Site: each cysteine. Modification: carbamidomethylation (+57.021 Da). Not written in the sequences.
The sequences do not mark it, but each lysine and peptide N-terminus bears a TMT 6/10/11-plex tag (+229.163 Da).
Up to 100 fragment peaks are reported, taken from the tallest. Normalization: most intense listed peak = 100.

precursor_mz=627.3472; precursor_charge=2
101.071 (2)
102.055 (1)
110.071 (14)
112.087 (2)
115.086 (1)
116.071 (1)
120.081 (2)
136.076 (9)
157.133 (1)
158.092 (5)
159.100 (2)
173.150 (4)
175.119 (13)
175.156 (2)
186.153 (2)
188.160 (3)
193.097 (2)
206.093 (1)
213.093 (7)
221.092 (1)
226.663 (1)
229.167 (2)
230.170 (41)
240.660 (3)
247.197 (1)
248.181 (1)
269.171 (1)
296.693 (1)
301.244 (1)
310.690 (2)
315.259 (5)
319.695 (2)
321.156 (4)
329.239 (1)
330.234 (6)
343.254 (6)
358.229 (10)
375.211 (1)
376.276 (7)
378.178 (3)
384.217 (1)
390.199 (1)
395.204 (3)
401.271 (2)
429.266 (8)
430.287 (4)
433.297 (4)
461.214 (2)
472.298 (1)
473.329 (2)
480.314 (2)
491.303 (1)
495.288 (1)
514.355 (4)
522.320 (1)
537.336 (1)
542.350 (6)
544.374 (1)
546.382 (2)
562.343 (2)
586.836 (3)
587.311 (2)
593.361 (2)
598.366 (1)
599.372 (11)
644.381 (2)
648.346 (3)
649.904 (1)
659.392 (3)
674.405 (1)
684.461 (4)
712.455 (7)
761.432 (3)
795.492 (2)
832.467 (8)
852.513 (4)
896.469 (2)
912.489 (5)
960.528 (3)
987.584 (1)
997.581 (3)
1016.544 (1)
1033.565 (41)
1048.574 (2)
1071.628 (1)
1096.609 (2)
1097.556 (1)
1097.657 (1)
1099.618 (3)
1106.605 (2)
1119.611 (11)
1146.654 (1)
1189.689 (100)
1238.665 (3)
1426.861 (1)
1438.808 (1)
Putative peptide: QAIGLM[+15.9949]GYR
How sure: almost certain
Mass error: -0.2 ppm; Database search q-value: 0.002; Species: Homo sapiens; Observed mass: 1252.680 Da
Labelled peaks: cleaved tag (230.170), y1 (175.119), b4 (599.372), b1 (358.229), imm Y (136.076), b2 (429.266), y8-CH4SO (832.467), b5 (712.455), b3 (542.350), a1 (330.234), y1-NH3 (158.092), a3 (514.355), a5 (684.461), y2-NH3 (321.156), b7-CH4SO (852.513), y6-CH4SO (648.346), y7-CH4SO (761.432), y3 (395.204), y3-NH3 (378.178), imm R-NH3 (112.087), imm Q (101.071), b6-CH4SO (795.492), y8 (896.469), a2 (401.271)

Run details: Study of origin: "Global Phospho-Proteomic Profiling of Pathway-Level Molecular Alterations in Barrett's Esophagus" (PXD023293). Organism of origin: Homo sapiens. The sample: material: esophageal biopsy; multiplexed: Barrett's esophagus, paired adjacent normal and non-Barrett's control biopsies. The proteins were cleaved with trypsin. Instrument | Q Exactive HF-X. The peak lists were processed by MaxQuant, which moves fragments of known charge to their 1+ m/z.